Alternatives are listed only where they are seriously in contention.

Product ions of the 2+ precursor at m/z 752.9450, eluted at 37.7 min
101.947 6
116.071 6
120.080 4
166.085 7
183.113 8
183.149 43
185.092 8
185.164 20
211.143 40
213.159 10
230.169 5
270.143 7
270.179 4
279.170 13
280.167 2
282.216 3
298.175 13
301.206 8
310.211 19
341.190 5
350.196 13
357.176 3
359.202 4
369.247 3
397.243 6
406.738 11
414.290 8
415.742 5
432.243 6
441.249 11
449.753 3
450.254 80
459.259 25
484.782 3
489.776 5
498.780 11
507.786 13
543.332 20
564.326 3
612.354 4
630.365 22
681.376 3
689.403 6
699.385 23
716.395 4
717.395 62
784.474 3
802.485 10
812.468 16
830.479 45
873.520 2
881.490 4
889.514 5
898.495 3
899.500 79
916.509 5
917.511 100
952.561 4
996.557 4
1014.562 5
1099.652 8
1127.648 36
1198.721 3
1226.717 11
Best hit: (+229.16)-ALESSISPIVIF (confidence 99%)
Modifications: a TMT 6/10/11-plex tag on the N-terminus; Chemical formula: C68[13C]4H118N13[15N]O20; Calculated mass: 1503.8751 Da; Precursor mass error: +0.2 ppm; Matched intensity: 71%; Backbone bonds with an ion: 11 of 11; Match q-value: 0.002; Termini: one end was not made by the enzyme; Order not shown by the fragments: none
Identified fragments: y1 (166.085); y2 (279.170); b1 (301.206); b2 (414.290); b3 (543.332); b4 (630.365); b5 (717.395); b6 (830.479); b7 (917.511); b8 (1014.562); b9 (1127.648); b10 (1226.717); b4-18 (612.354); b5-18 (699.385); b6-18 (812.468); b7-18 (899.500); b8-18 (996.557); a5 (689.403); a6 (802.485); a7 (889.514); a9 (1099.652); a10 (1198.721); internal PI-28 (183.149); internal SP (185.092); internal IV-28 (185.164); internal PI (211.143); internal IV (213.159); internal ISP-18 (280.167); internal ISP (298.175); internal PIV (310.211); internal SPIV (397.243); F immonium (120.080); intact tag (230.169)

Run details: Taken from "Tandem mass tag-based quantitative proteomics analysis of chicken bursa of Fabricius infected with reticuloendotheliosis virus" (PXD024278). Organism(s): Gallus gallus. Sample conditions: strain: specific-pathogen-free chicken; material: bursa of Fabricius; fraction: 5. Cleavage enzyme: trypsin. Spectra were acquired by HCD fragmentation; the instrument was Q Exactive Plus.